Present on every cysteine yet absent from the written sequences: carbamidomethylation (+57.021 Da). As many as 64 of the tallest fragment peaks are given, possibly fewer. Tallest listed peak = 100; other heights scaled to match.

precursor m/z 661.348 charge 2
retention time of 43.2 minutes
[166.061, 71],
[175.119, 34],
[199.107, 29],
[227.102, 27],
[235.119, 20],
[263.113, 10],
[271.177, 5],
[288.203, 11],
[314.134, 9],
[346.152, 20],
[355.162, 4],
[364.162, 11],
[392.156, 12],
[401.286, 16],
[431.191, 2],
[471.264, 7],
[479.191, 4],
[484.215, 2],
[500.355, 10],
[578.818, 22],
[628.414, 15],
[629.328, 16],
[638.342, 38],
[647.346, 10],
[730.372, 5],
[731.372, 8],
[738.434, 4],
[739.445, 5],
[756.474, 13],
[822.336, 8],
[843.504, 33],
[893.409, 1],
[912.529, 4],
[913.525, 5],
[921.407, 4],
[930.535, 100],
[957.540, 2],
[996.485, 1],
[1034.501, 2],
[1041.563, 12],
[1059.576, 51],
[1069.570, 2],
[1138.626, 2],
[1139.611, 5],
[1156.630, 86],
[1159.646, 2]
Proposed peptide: (fo)-HPESSQQVILR
Confidence: fairly high, 90%
Mods: formylation on the N-terminus
Intensity explained: 83%
Cleavages seen: 10 of 10
Observed mass: 1320.681 Da
Peak labels: 930.535 (y8), 1156.630 (y10), 166.061 (b1), 1059.576 (y9), 175.119 (y1), 843.504 (y7), 199.107 (internal-PE-28), 227.102 (internal-PE), 578.818 (y10^2), 235.119 (a2), 401.286 (y3), 628.414 (y5), 756.474 (y6), 392.156 (b3), 1041.563 (y9-18), 364.162 (a3), 288.203 (y2), 263.113 (b2), 500.355 (y4), 314.134 (internal-PES), 822.336 (b7), 271.177 (y2-17), 1139.611 (y10-17), 739.445 (y6-17), 479.191 (b4), 921.407 (b8), 912.529 (y8-18), 431.191 (internal-SSQQ), 1138.626 (y10-18), 893.409 (a8)

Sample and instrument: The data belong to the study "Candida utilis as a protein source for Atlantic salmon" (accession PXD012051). Sample species: Salmo salar. Experimental condition: material: blood plasma. Digestion enzyme: trypsin. The data come from Q Exactive.